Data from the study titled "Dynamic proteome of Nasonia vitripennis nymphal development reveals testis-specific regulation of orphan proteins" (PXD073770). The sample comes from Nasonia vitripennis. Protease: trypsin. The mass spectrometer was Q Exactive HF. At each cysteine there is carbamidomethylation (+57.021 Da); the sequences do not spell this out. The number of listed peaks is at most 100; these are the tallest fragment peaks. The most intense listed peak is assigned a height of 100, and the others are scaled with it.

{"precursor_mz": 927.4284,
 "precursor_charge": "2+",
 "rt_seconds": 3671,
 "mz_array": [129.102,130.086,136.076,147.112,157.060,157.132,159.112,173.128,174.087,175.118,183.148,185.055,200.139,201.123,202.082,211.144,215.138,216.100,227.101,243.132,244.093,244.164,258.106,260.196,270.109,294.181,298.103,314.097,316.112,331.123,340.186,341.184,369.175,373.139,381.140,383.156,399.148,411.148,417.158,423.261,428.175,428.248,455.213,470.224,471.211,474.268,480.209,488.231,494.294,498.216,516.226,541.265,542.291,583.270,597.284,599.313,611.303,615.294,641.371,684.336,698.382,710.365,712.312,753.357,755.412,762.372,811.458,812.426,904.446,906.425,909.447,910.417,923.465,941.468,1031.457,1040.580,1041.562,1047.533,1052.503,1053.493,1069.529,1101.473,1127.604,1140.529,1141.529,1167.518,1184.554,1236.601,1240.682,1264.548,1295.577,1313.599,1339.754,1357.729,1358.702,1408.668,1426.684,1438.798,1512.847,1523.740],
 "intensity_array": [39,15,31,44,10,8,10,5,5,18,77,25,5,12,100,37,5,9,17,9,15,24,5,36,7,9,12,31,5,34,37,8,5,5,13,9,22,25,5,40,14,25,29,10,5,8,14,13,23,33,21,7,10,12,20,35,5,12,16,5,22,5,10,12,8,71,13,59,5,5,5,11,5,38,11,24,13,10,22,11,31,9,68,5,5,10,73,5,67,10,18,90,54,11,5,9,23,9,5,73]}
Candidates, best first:
1. SNEPIEDQEGNFAYLK [99%]
Mass error: -3.1 ppm | Measured neutral mass: 1852.842 Da
Labelled peaks: b(2) at 202.08; y(11) at 1313.60; internal-PI-28 at 183.15; y(10) at 1184.55; y(13) at 1523.74; y(13)^2 at 762.37; y(7) at 812.43; y(1) at 147.11; y(3) at 423.26; y(1)-18 at 129.10; y(8) at 941.47; internal-EPI at 340.19; internal-PI at 211.14; y(2) at 260.20; b(3) at 331.12; y(9) at 1069.53; b(3)-17 at 314.10; Imm-Y at 136.08; internal-PIED at 455.21; b(2)-17 at 185.06; b(4)-17 at 411.15; y(12) at 1426.68; y(4) at 494.29; y(9)-17 at 1052.50; y(11)-18 at 1295.58; internal-EP at 227.10; y(5) at 641.37; y(1)-17 at 130.09; internal-NE at 244.09; b(4) at 428.18; internal-PIEDQ at 583.27; y(13)-18^2 at 753.36; internal-PIEDQE at 712.31; y(10)-17 at 1167.52; internal-IE at 243.13; y(12)-18 at 1408.67; y(6) at 755.41; b(5) at 541.27; a(2) at 174.09; internal-IE-28 at 215.14; internal-QE at 258.11; y(8)-18 at 923.47